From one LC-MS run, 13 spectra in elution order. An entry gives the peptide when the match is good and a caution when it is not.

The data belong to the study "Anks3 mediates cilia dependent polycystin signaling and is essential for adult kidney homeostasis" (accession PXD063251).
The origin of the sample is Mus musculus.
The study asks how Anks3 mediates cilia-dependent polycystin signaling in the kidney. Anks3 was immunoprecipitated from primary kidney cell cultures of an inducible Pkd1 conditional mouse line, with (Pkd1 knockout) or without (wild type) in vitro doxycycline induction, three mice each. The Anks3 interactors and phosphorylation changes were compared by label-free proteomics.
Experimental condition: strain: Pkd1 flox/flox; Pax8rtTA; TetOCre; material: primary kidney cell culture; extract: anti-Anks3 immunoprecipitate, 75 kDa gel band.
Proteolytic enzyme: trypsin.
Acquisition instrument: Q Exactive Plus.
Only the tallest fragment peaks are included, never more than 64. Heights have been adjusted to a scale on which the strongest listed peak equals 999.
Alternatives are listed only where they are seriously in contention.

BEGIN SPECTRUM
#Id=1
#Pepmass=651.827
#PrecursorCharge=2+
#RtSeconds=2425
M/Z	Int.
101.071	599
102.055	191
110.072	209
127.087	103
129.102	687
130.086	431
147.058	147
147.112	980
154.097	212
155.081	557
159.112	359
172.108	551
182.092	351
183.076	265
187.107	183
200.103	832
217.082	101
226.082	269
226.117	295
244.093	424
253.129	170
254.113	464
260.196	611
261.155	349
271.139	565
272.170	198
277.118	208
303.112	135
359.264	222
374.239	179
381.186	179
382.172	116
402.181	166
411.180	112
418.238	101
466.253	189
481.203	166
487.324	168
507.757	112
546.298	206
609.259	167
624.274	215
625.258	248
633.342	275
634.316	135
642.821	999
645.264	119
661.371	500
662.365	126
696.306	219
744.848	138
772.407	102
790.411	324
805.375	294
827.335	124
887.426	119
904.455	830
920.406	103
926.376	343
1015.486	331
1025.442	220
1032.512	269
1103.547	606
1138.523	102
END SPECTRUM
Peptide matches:
  QAAQNEC[+71.0371]QVLK, probability 0.90
Formula: C53H91N17O19S; Organism: Mus musculus; Precursor neutral mass: 1301.639 Da; Order taken from the database: Q1-A2
Interpreted peaks: 101.071: a1+, 102.055: imm(E), 129.102: y1-H2O+, 130.086: y1-NH3+, 147.112: y1+, 172.108: a2+, 182.092: b2-H2O+, 183.076: b2-NH3+, 200.103: b2+, 226.082: internal NE-H2O, 244.093: internal NE, 253.129: b3-H2O+, 254.113: b3-NH3+, 260.196: y2+, 271.139: b3+, 303.112: internal C[+71.0371]Q, 359.264: y3+, 381.186: b4-H2O+, 382.172: b4-NH3+, 402.181: internal C[+71.0371]QV, 487.324: y4+, 507.757: y8-H2O++, 624.274: b6-H2O+, 625.258: b6-NH3+, 642.821: prec-H2O++, 661.371: y5+, 772.407: y6-H2O+, 790.411: y6+, 887.426: y7-NH3+, 904.455: y7+, 926.376: b8-H2O+, 1015.486: y8-NH3+, 1025.442: b9-H2O+, 1032.512: y8+, 1103.547: y9+, 1138.523: b10-H2O+

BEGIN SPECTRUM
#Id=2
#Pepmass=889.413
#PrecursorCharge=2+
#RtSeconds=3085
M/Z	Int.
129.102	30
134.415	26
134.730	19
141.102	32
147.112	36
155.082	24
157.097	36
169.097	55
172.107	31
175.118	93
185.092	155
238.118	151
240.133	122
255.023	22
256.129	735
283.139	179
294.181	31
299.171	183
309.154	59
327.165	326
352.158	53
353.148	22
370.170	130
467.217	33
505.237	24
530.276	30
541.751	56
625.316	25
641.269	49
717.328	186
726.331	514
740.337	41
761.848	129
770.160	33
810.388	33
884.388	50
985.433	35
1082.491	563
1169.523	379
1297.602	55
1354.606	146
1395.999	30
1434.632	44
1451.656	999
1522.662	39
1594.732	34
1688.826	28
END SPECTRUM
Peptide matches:
  SPAAPGQSPTGSVC[+71.0371]YER, probability 0.75
Precursor neutral mass: 1776.811 Da
Interpreted peaks: 141.102: internal PA-CO, 155.082: internal PG, 157.097: a2+, 169.097: internal PA, 175.118: y1+, 185.092: b2+, 238.118: b3-H2O+, 240.133: internal PAA, 256.129: b3+, 283.139: internal PGQ, 299.171: a4+, 309.154: b4-H2O+, 327.165: b4+, 370.170: internal PGQS, 541.751: y9++, 641.269: y4+, 717.328: y13-H2O++, 726.331: y13++, 740.337: y5+, 761.848: y14++, 884.388: y7+, 985.433: y8+, 1082.491: y9+, 1169.523: y10+, 1354.606: y12+, 1434.632: y13-NH3+, 1451.656: y13+

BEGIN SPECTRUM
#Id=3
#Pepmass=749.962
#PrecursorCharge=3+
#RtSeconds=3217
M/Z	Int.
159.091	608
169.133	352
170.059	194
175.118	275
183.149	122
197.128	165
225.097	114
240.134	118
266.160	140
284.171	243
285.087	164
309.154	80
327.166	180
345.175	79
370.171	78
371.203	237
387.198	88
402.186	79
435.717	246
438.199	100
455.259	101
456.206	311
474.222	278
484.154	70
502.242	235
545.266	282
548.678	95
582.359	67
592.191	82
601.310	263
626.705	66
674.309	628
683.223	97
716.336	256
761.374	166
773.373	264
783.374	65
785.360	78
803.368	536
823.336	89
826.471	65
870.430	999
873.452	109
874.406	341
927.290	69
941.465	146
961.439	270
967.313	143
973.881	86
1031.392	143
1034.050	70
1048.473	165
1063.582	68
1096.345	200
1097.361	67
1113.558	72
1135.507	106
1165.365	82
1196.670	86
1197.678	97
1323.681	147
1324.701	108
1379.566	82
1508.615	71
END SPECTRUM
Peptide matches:
  WDDDAHEDESSSASDVMSHK, probability 0.99
Formula: C90H130N26O40S; Organism: Mus musculus; Precursor neutral mass: 2246.864 Da; Peptide ends: one end was not made by the enzyme; Order taken from the database: D3-A5, D8-E9, H19-K20
Interpreted peaks: 159.091: imm(W), 266.160: y2-H2O+, 284.171: y2+, 371.203: y3+, 402.186: y7++, 502.242: y4+, 601.310: y5+, 716.336: y6+, 785.360: y7-H2O+, 803.368: y7+, 823.336: y15++, 874.406: y8+, 961.439: y9+, 973.881: y18++, 1031.392: y19++, 1048.473: y10+, 1135.507: y11+, 1379.566: y13+, 1508.615: y14+

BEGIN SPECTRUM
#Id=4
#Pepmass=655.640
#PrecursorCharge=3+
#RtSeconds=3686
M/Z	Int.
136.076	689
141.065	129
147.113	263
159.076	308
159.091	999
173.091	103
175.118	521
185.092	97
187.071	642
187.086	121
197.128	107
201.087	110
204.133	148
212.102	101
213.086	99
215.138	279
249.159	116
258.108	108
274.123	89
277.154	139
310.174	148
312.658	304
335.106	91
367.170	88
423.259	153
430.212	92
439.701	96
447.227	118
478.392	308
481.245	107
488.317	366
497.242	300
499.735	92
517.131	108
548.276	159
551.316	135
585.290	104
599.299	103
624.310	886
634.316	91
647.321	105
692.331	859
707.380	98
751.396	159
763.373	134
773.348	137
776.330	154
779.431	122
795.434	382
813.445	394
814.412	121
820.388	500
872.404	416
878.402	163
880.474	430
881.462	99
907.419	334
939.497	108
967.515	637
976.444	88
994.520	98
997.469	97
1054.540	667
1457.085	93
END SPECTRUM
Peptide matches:
  VN[+0.9840]GVSSGGGGVWSGAGSTGSQR, probability 0.90
Formula: C79H125N27O32; Organism: Mus musculus; Precursor neutral mass: 1963.898 Da; Order taken from the database: V1-V11, G16-S17, G19-Q21
Interpreted peaks: 159.091: imm(W), 175.118: y1+, 447.227: y4+, 548.276: y5+, 692.331: y7+, 763.373: y8+, 820.388: y9+, 872.404: b11+, 907.419: y10+

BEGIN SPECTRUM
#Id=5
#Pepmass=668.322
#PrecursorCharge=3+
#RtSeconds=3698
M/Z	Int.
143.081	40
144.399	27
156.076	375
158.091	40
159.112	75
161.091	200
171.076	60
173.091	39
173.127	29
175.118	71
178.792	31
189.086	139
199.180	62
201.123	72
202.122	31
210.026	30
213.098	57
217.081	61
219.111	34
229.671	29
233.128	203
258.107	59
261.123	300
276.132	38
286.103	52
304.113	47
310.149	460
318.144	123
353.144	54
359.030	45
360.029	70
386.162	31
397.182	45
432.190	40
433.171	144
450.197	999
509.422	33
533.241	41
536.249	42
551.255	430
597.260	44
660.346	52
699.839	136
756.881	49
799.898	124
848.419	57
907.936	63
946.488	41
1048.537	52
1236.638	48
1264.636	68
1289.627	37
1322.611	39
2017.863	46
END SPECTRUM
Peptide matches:
  TSSESIYSRPGSSIPGSPGH, probability 0.90
Formula: C84H131N25O32; Organism: Mus musculus; Precursor neutral mass: 2001.944 Da; Peptide ends: one end was not made by the enzyme; Order taken from the database: T1-S2, S3-E4, S5-I6, Y7-I14, P15-G16
Interpreted peaks: 156.076: y1+, 161.091: a2+, 171.076: b2-H2O+, 173.127: internal SI-CO, 189.086: b2+, 201.123: internal SI, 213.098: y2+, 217.081: internal SE, 258.107: b3-H2O+, 276.132: y6++, 286.103: internal SSE-H2O, 304.113: internal SSE, 310.149: y3+, 397.182: y4+, 533.241: y6-H2O+, 551.255: y6+, 699.839: y14++, 799.898: y16++, 907.936: y18++

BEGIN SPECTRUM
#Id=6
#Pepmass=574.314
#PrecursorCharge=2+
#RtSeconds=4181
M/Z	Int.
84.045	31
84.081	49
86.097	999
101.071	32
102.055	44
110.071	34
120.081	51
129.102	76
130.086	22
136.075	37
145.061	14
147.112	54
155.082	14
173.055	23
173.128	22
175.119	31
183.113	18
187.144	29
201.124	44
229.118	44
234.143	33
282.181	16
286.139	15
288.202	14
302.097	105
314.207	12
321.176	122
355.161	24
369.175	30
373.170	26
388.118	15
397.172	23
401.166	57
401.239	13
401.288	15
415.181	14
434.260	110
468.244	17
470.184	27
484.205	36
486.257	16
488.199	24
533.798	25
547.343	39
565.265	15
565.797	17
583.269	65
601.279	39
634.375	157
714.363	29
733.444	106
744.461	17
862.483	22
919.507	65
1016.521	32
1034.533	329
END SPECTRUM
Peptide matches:
  IN[+0.9840]GEVSIISSK, probability 0.99
Formula: C49H86N12O19; Organism: Mus musculus; Precursor neutral mass: 1146.613 Da; Order taken from the database: none
Interpreted peaks: 84.045: imm(E-H2O), 84.081: imm(K-NH3), 86.097: imm(L/I), 102.055: imm(E), 129.102: y1-H2O+, 130.086: y1-NH3+, 145.061: internal N[+0.9840]G-CO, 147.112: y1+, 173.055: internal N[+0.9840]G, 201.124: a2+, 229.118: b2+, 234.143: y2+, 286.139: b3+, 302.097: internal N[+0.9840]GE, 314.207: internal SII, 321.176: y3+, 373.170: internal GEVS, 397.172: b4-H2O+, 401.166: internal N[+0.9840]GEV, 401.239: internal SIIS, 415.181: b4+, 434.260: y4+, 547.343: y5+, 565.797: prec-NH3++, 583.269: b6-H2O+, 601.279: b6+, 634.375: y6+, 714.363: b7+, 733.444: y7+, 862.483: y8+, 919.507: y9+, 1016.521: y10-H2O+, 1034.533: y10+

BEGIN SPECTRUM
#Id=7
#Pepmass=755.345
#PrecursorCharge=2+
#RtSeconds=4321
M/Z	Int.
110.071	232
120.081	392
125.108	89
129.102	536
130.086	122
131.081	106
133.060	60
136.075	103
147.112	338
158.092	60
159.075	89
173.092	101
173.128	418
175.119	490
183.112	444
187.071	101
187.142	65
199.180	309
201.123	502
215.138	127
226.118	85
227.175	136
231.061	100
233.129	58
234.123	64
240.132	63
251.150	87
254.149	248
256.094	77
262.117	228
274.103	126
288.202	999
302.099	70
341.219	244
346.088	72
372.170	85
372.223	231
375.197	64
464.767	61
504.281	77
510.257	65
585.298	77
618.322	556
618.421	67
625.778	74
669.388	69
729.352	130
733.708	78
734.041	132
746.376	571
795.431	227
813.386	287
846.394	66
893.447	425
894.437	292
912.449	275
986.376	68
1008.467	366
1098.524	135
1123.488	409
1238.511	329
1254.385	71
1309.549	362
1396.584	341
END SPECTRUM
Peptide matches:
  LSADDDFQNTDLR, probability 0.99
Formula: C62H96N18O26; Organism: Mus musculus; Precursor neutral mass: 1508.675 Da; Peptide ends: one end was not made by the enzyme; Order taken from the database: T10-D11
Interpreted peaks: 120.081: imm(F), 131.081: internal SA-CO, 158.092: y1-NH3+, 159.075: internal SA, 173.128: a2+, 175.119: y1+, 183.112: b2-H2O+, 187.071: internal AD, 201.123: b2+, 231.061: internal DD, 254.149: b3-H2O+, 256.094: internal SAD-H2O, 274.103: internal SAD, 288.202: y2+, 302.099: internal ADD, 346.088: internal DDD, 504.281: y4+, 618.322: y5+, 729.352: y6-NH3+, 746.376: y6+, 893.447: y7+, 1008.467: y8+, 1123.488: y9+, 1238.511: y10+, 1309.549: y11+, 1396.584: y12+

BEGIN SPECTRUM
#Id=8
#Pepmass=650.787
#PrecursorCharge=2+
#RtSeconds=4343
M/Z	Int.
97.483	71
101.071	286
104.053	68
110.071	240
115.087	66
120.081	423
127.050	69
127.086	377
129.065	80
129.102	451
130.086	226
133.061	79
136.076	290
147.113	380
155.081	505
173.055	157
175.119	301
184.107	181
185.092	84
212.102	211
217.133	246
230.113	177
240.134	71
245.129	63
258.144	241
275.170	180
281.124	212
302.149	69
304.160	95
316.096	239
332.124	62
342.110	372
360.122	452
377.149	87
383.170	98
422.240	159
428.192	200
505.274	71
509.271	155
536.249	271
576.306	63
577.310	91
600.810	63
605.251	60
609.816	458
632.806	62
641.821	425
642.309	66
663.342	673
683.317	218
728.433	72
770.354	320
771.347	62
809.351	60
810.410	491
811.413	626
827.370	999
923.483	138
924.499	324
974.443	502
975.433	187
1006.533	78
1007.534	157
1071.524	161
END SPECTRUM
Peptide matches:
  GDGPFGSC[+71.0371]SFQK, probability 0.90
Formula: C56H81N15O19S; Organism: Mus musculus; Precursor neutral mass: 1299.559 Da; Order taken from the database: G1-D2
Interpreted peaks: 101.071: imm(Q), 120.081: imm(F), 129.102: y1-H2O+, 130.086: y1-NH3+, 147.113: y1+, 173.055: b2+, 258.144: y2-NH3+, 275.170: y2+, 302.149: internal GPF, 422.240: y3+, 509.271: y4+, 536.249: y9++, 683.317: y5+, 770.354: y6+, 827.370: y7+, 974.443: y8+

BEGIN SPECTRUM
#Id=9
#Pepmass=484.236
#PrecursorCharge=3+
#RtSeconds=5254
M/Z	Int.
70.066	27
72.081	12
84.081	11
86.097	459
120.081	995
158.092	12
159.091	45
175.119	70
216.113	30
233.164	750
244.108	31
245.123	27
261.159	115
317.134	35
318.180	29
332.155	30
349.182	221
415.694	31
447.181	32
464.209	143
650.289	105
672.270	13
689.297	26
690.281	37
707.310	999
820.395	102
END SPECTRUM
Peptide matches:
  LINSSDDLQDSSR via the M+1 peak, probability 0.75
Precursor neutral mass: 1449.686 Da (M+1 peak)
Interpreted peaks: 86.097: imm(L/I), 158.092: y1-NH3+, 175.119: y1+, 245.123: y2-NH3+, 332.155: y3-NH3+, 349.182: y3+, 447.181: y4-NH3+, 464.209: y4+, 820.395: y7+

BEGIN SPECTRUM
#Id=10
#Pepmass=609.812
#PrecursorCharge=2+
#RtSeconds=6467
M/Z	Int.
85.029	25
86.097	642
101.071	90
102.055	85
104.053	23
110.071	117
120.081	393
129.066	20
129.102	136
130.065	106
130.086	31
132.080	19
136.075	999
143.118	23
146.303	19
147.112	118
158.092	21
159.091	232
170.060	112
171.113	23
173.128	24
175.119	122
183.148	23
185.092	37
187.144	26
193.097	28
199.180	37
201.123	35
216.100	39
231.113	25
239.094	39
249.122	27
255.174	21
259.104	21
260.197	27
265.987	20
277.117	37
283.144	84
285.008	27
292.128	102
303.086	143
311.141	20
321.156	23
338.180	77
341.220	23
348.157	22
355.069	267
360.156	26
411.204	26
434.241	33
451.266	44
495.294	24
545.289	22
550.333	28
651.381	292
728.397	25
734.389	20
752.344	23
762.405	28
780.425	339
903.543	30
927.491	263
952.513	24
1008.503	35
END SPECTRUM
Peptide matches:
  AGYFETVLYR, probability 0.99
Formula: C58H83N13O16; Organism: Mus musculus; Precursor neutral mass: 1217.609 Da; Peptide ends: one end was not made by the enzyme; Order taken from the database: A1-G2
Interpreted peaks: 86.097: imm(L/I), 101.071: a2+, 102.055: imm(E), 120.081: imm(F), 129.066: b2+, 136.075: imm(Y), 158.092: y1-NH3+, 173.128: internal TV-CO, 175.119: y1+, 201.123: internal TV, 249.122: internal FE-CO, 277.117: internal FE, 283.144: internal YF-CO, 292.128: b3+, 311.141: internal YF, 321.156: y2-NH3+, 338.180: y2+, 434.241: y3-NH3+, 451.266: y3+, 550.333: y4+, 651.381: y5+, 780.425: y6+, 927.491: y7+

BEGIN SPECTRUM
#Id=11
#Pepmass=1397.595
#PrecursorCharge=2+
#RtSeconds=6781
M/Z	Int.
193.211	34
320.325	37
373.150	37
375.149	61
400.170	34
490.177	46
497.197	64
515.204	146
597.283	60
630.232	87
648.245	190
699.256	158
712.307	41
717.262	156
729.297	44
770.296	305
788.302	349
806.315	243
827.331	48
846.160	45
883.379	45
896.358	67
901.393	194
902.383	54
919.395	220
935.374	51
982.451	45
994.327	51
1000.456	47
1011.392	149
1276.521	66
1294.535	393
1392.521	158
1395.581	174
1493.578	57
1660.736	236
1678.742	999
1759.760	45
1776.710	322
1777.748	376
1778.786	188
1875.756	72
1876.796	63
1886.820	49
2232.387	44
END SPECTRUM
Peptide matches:
  DSASDTASAIVPSVTPSVDS[+79.9663]DDESFSK, probability 0.90
Formula: C112H177N28O53P; Organism: Mus musculus; Precursor neutral mass: 2793.175 Da; Order taken from the database: D1-A7, S8-A9, P12-V14, P16-D19, E23-K27
Interpreted peaks: 375.149: internal ASDT, 597.283: y5+, 630.232: b7-H2O+, 648.245: b7+, 712.307: y6+, 717.262: b8-H2O+, 788.302: b9-H2O+, 806.315: b9+, 827.331: y7+, 896.358: y8-H3PO4+, 901.393: b10-H2O+, 919.395: b10+, 994.327: y8+, 1000.456: b11-H2O+, 1011.392: y9-H3PO4+, 1294.535: y12-H3PO4+, 1392.521: y12+, 1395.581: y13-H3PO4+, 1493.578: y13+, 1678.742: y16-H3PO4+, 1776.710: y16+, 1875.756: y17+

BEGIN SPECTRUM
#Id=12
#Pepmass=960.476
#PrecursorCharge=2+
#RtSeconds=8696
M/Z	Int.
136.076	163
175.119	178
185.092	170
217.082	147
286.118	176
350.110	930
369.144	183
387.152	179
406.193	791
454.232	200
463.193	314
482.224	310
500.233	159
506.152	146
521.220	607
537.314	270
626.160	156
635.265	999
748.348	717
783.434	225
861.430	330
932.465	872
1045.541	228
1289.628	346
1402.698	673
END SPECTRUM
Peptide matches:
  ESTSLLDELALINN[+0.9840]GSDK, probability 0.99
Formula: C80H134N20O34; Organism: Mus musculus; Precursor neutral mass: 1918.937 Da; Order taken from the database: E1-S2, T3-L5, D7-E8, G15-K18
Interpreted peaks: 217.082: b2+, 387.152: b4-H2O+, 406.193: y4+, 500.233: b5-H2O+, 521.220: y5+, 635.265: y6+, 748.348: y7+, 861.430: y8+, 932.465: y9+, 1045.541: y10+, 1289.628: y12+, 1402.698: y13+

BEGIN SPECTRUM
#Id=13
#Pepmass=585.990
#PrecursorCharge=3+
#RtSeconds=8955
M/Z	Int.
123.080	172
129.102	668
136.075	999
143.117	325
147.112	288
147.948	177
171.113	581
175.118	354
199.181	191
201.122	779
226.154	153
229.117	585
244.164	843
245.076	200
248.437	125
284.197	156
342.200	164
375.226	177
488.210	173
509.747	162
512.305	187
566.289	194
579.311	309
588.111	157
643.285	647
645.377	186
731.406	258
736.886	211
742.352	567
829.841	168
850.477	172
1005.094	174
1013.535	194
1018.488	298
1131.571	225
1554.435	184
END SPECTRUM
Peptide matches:
  LGILDLLDEEC[+57.0215]K[+14.0157]VPK, probability 0.65
  LGILDLLD[+14.0157]EEC[+57.0215]KVPK, probability 0.05
  LGILDLLDEE[+14.0157]C[+57.0215]KVPK, probability 0.05
  LGILDLLDE[+14.0157]EC[+57.0215]KVPK, probability 0.05
The fragments leave the site open.
Organism: Mus musculus; Precursor neutral mass: 1754.948 Da
Interpreted peaks under the best match: 129.102: y1-H2O+, 143.117: a2+, 147.112: y1+, 171.113: b2+, 226.154: y2-H2O+, 244.164: y2+, 284.197: b3+, 342.200: internal ILD, 509.747: y8++, 512.305: b5+, 566.289: y9++, 645.377: y5+, 736.886: y12++, 1018.488: y8+, 1131.571: y9+